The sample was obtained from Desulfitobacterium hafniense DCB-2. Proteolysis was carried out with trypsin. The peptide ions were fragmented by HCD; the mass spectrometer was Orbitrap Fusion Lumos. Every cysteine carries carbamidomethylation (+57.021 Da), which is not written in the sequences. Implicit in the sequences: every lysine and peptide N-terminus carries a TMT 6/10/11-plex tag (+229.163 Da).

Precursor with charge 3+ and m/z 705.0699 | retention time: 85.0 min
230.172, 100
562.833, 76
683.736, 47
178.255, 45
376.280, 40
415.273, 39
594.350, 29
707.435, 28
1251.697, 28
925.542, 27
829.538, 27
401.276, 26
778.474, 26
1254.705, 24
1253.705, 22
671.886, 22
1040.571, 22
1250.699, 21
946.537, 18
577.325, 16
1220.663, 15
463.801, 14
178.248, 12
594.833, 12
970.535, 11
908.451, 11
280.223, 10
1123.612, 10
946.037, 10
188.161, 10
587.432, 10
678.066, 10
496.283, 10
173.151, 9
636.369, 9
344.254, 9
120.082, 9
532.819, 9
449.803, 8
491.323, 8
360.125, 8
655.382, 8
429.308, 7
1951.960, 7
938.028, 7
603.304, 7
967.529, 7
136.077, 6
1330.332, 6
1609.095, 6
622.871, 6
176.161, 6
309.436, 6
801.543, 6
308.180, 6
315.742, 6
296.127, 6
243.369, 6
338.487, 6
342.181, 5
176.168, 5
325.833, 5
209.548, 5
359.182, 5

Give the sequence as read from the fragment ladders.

Since the precursor at m/z 705.0699 has charge 3+, its neutral mass is 2112.188 Da.

y series, reading in from the C-terminus, initial value water plus a proton (19.018):
y1 376.280: +357.262 = K(+229.16)
y 594.350: +218.070 = a gap (could be A + M(+15.99), or M + S, in either order)
y 707.435: +113.085 = L/I
y 778.474: +71.039 = A
y 925.542: +147.068 = F
y 1040.571: +115.029 = D
Step from the final y ion to the whole peptide (MH+): 1072.62 = residues not identified by this step

The b-ion series, read from the N-terminus, with a start of 1.007 (one proton):
b1 587.432: +586.425 = K(+229.16) with the terminal +229.16
b3 829.538: +242.106 = a gap (could be N + Q, in either order)

The complement of y 1040.571 lies 244.09 from b 829.538: a gap (could be M(+15.99) + P, in either order)

That gives K[gap 242.106][gap 244.09]DFAL[gap 218.070]K; these steps do not settle the rest. L is written for L/I.

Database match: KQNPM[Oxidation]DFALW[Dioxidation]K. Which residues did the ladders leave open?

242.106 Da is QN, whose residues add up to 242.102.
244.09 Da is PM[Oxidation], whose residues add up to 244.088.
218.070 Da is W[Dioxidation], whose residues add up to 218.069.
The peptide's calculated mass is 2112.165 Da.

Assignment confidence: 90%
Ion assignments:
120.082: F immonium
230.172: intact tag
360.125: internal-PM[Oxidation]D
376.280: y1
415.273: b3++
463.801: b4++
577.325: y2-NH3
587.432: b1
594.350: y2
594.833: b6++
683.736: precursor-CH4SO+++
707.435: y3
778.474: y4
801.543: a3
829.538: b3
925.542: y5
1040.571: y6
1123.612: y7-CH4SO
1220.663: y8-CH4SO